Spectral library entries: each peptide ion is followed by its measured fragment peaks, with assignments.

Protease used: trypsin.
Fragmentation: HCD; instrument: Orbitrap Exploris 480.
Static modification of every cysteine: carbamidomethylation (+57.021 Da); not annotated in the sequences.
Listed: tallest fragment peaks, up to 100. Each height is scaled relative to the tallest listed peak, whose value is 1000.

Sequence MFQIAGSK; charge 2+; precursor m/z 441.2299
120.075: 12;
120.080: 348 "imm(F)";
129.066: 18 "int AG";
129.102: 121 "y1-H2O";
130.065: 32;
130.086: 53 "y1-NH3";
132.080: 54;
147.112: 125 "y1";
158.096: 13;
165.102: 54;
177.102: 22;
185.128: 17 "int IA";
188.103: 11;
196.144: 31;
197.128: 40;
198.123: 20;
203.117: 19;
206.099: 365;
214.154: 73 "int QI-CO";
216.097: 17 "int AGS";
216.134: 44 "y2-H2O";
224.139: 21;
225.123: 11;
234.144: 109 "y2";
242.149: 60 "int QI";
248.138: 15 "int FQ-CO";
251.121: 1000 "a2";
255.145: 12;
259.106: 15;
273.156: 27 "y3-H2O";
276.134: 208 "int FQ";
279.116: 108 "b2";
291.145: 14;
291.166: 291 "y3";
293.171: 64 "y6-H2O 2+";
295.176: 19;
296.142: 15;
296.160: 31;
311.171: 11;
313.187: 35 "int QIA";
329.181: 15 "int IAGS";
344.192: 40 "y4-H2O";
352.196: 17;
353.181: 22;
362.202: 500 "y4";
367.196: 19 "y7-NH3 2+";
370.206: 13 "int QIAG";
372.188: 13;
375.710: 26 "y7 2+";
380.701: 11;
389.217: 53 "int FQI";
407.174: 71 "b3";
412.217: 10;
417.227: 21;
421.219: 11;
439.229: 15;
457.238: 34;
457.276: 23 "y5-H2O";
460.254: 17 "int FQIA";
475.286: 413 "y5";
485.268: 11;
567.323: 22;
568.308: 30;
576.808: 10;
577.307: 16;
585.334: 168 "y6-H2O";
586.318: 393 "y6-NH3";
603.344: 421 "y6";
612.327: 16;
612.828: 16;
715.376: 40;
732.404: 18 "y7-H2O";
733.389: 23 "y7-NH3";
750.324: 11;
750.412: 535 "y7";
750.499: 15;
760.394: 18
Confidence: high, 99%

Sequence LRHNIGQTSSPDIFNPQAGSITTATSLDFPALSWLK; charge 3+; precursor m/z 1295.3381
120.081: 62 "imm(F)";
147.112: 91 "y1";
159.092: 108 "imm(W)";
226.118: 255 "int PQ";
253.165: 97 "b2-NH3";
260.196: 61 "y2";
270.193: 85 "b2";
297.156: 148 "int PQA";
340.161: 68 "int NPQ";
354.176: 105 "int PQAG";
441.207: 64 "int PQAGS";
446.276: 86 "y3";
521.292: 82 "b4";
533.306: 227 "y4";
536.280: 88;
554.291: 88 "int PQAGSI";
587.282: 91 "int PDIFN";
634.377: 194 "b5";
646.391: 100 "y5";
653.827: 265 "b12 2+";
655.344: 55;
668.371: 82 "int PALSWL";
696.372: 94;
710.368: 375 "b13 2+";
783.902: 250 "b14 2+";
809.415: 61;
814.480: 615 "y7";
819.461: 158 "b7";
826.928: 96;
831.919: 57 "b15-H2O 2+";
832.417: 70 "b15-NH3 2+";
840.924: 779 "b15 2+";
883.438: 60;
889.453: 171 "b16 2+";
897.966: 123;
920.507: 94 "b8";
939.484: 84;
944.968: 155 "b17-NH3 2+";
953.481: 356 "b17 2+";
961.550: 487 "y8";
980.492: 98 "b18-NH3 2+";
988.996: 450 "b18 2+";
1007.537: 144 "b9";
1009.004: 76 "b19-NH3 2+";
1017.509: 240 "b19 2+";
1043.509: 122;
1052.020: 290 "b20-H2O 2+";
1061.022: 257 "b20 2+";
1076.569: 535 "y9";
1094.076: 92 "y21-NH3 2+";
1094.566: 508 "b10";
1099.557: 62;
1102.580: 545 "y21 2+";
1108.563: 204 "b21-H2O 2+";
1117.569: 180 "b21 2+";
1138.084: 73;
1159.585: 138;
1168.093: 136 "b22 2+";
1169.113: 62;
1189.650: 250 "y10";
1201.109: 107;
1209.608: 94 "b23-H2O 2+";
1213.097: 55;
1218.622: 59 "b23 2+";
1243.609: 64;
1245.130: 86 "b24-H2O 2+";
1245.619: 210 "b24-NH3 2+";
1254.141: 53 "b24 2+";
1254.638: 133 "b24 2+ iso1";
1276.690: 313 "y11";
1283.647: 114;
1289.667: 109 "y24 2+";
1305.156: 84;
1306.647: 409 "b12";
1330.663: 56;
1339.173: 53 "b26-H2O 2+";
1348.167: 66 "b26 2+";
1377.741: 587 "y12";
1396.211: 142 "b27-NH3 2+";
1419.724: 302 "b13";
1448.774: 406 "y13";
1454.228: 93;
1462.225: 93 "b28 2+";
1527.256: 96 "b29-NH3 2+";
1535.767: 117 "b29 2+";
1549.827: 357 "y14";
1566.798: 458 "b14";
1650.864: 684 "y15";
1663.826: 75 "b15-NH3";
1680.842: 1000 "b15";
1763.957: 144 "y16";
1850.991: 105 "y17";
1908.007: 288 "y18";
1976.998: 75 "b18";
1979.052: 138 "y19";
1981.023: 72;
2204.133: 117 "y21";
2294.017: 53;
3507.384: 57;
3640.047: 67
Confidence: high, 99%

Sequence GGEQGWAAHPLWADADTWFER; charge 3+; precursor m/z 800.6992
110.071: 640 "imm(H)";
115.050: 215 "b2";
115.086: 133;
116.070: 112;
116.149: 108;
117.328: 86;
120.081: 981 "imm(F)";
129.066: 171;
129.102: 319;
130.049: 118;
133.043: 152;
136.075: 341;
147.113: 179;
159.091: 402 "imm(W)";
164.946: 98;
169.134: 148;
175.119: 427 "y1";
183.149: 444;
187.071: 224;
187.143: 110;
197.128: 138;
200.139: 135;
201.123: 101;
203.084: 141;
207.065: 114;
209.103: 129;
211.144: 157;
215.139: 154;
216.097: 114 "a3";
223.107: 163;
226.118: 212 "y3 2+";
240.098: 293;
243.107: 96;
244.093: 267 "b3";
245.113: 97;
247.111: 211;
257.123: 105;
258.047: 97;
261.120: 222;
286.830: 98;
287.138: 251 "y2-NH3";
303.134: 97;
309.119: 99;
315.133: 791 "int GEQ";
316.171: 88;
325.187: 175;
339.202: 238;
357.178: 150;
358.136: 105;
374.151: 152;
394.207: 122;
441.781: 92;
458.233: 274;
467.264: 128;
492.714: 112;
495.245: 104;
523.241: 178;
557.290: 240;
562.287: 117;
575.249: 169;
617.296: 197;
651.302: 107;
686.835: 188;
688.330: 218;
724.314: 95;
738.357: 331 "y5";
781.399: 130;
783.397: 160;
813.879: 189 "y13-NH3 2+";
853.379: 164 "y6";
893.917: 119;
922.437: 114;
924.420: 204 "y7";
946.519: 118;
956.540: 185;
960.463: 138;
986.464: 112 "y16 2+";
1006.504: 127;
1014.968: 386 "y17 2+";
1020.467: 211;
1039.449: 312 "y8";
1070.983: 227;
1110.488: 400 "y9";
1133.553: 193;
1134.560: 264;
1217.560: 122;
1244.557: 131;
1261.619: 250;
1280.594: 108;
1296.568: 312 "y10";
1389.664: 130;
1409.656: 167 "y11";
1463.961: 108;
1506.697: 1000 "y12";
1617.846: 104;
2294.130: 129
Confidence: high, 99%

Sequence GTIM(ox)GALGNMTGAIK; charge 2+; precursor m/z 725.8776
110.071: 93;
112.050: 53;
120.081: 413;
129.102: 241 "y1-H2O";
130.086: 139 "y1-NH3";
133.042: 69;
136.075: 97;
141.066: 86 "b2-H2O";
147.076: 68;
147.113: 272 "y1";
155.081: 66;
157.133: 87 "int AL-CO";
158.092: 70;
159.091: 75;
169.134: 82;
173.092: 48;
175.119: 99;
180.102: 162;
185.129: 73 "int AL";
185.164: 97;
187.144: 86;
197.128: 145;
203.102: 239;
205.064: 183 "int M(ox)G";
213.160: 66;
218.751: 47;
221.129: 95;
225.075: 53;
226.118: 74;
226.155: 176;
227.103: 66;
230.484: 52;
233.535: 44;
240.098: 67;
244.166: 121 "a3";
254.150: 589 "b3-H2O";
257.125: 48;
260.107: 74;
260.124: 56;
260.197: 138 "y2";
261.127: 114 "int IM(ox)";
272.161: 158 "b3";
276.101: 271 "int M(ox)GA";
297.120: 94;
314.147: 50;
343.658: 53;
375.237: 53;
385.377: 45;
388.256: 217 "y4";
389.186: 89 "int IM(ox)GA";
401.185: 122 "b4-H2O";
417.219: 81;
419.196: 62 "b4";
465.246: 66;
483.256: 86 "b6-CH4SO";
489.303: 210 "y5";
496.253: 50;
501.248: 139;
515.194: 70;
529.245: 146 "b6-H2O";
558.295: 61 "y12-CH4SO 2+";
590.297: 63 "y12 2+";
614.837: 78 "y13-CH4SO 2+";
620.344: 118 "y6";
628.281: 71;
642.328: 51 "b7-H2O";
646.842: 94 "y13 2+";
693.874: 210 "prec-CH4SO 2+";
716.867: 85 "prec-H2O 2+";
734.385: 142 "y7";
747.384: 61;
789.399: 52;
791.407: 1000 "y8";
843.506: 64;
850.466: 54;
875.436: 60;
881.398: 78;
904.492: 604 "y9";
975.532: 225 "y10";
1032.548: 992 "y11";
1053.439: 73;
1115.587: 242 "y12-CH4SO";
1116.576: 69;
1179.584: 405 "y12";
1201.505: 88;
1302.565: 49
Confidence: fairly high, 90%